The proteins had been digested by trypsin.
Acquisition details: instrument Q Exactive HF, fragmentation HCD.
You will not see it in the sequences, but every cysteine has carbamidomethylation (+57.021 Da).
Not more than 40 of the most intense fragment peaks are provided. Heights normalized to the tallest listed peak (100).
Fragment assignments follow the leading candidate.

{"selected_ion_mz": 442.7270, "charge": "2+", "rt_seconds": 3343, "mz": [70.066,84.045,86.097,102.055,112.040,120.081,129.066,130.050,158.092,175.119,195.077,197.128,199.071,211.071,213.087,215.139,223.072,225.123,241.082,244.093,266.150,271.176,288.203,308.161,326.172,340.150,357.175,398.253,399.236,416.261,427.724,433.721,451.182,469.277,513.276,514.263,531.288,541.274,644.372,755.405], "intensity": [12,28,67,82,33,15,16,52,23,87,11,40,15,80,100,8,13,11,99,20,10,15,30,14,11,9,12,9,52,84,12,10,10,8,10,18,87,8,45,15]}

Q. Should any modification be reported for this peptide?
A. Yes, this peptide has cyclisation to pyroglutamate on the N-terminus.

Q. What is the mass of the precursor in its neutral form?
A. Computed: 883.439 Da. Method: (m/z − 1.00728) × 2.

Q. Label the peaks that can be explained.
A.
* 213.087 = a2
* 241.082 = b2
* 175.119 = y1
* 416.261 = y3
* 102.055 = immonium E
* 86.097 = immonium L/I
* 399.236 = y3-NH3
* 644.372 = y5
* 112.040 = b1
* 288.203 = y2
* 84.045 = a1
* 158.092 = y1-NH3
* 271.176 = y2-NH3
* 755.405 = y6-H2O
* 223.072 = b2-H2O
* 357.175 = int VEQ
* 433.721 = precursor-H2O++
* 451.182 = b4-H2O
* 398.253 = y3-H2O
* 340.150 = b3

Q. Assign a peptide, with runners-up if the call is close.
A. (-17.03)-QEVEQLR
ID confidence: confident, 99%

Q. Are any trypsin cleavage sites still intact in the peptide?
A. No missed cleavages.

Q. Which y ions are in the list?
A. y1, y2, y3 and y5.

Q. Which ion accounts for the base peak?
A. The peak at m/z 213.087 comes from a2, that is, the first 2 residues (QE), charge 1+, minus CO.

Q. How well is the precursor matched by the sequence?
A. Calculation gives m/z 442.7272, hence an error of -0.6 ppm.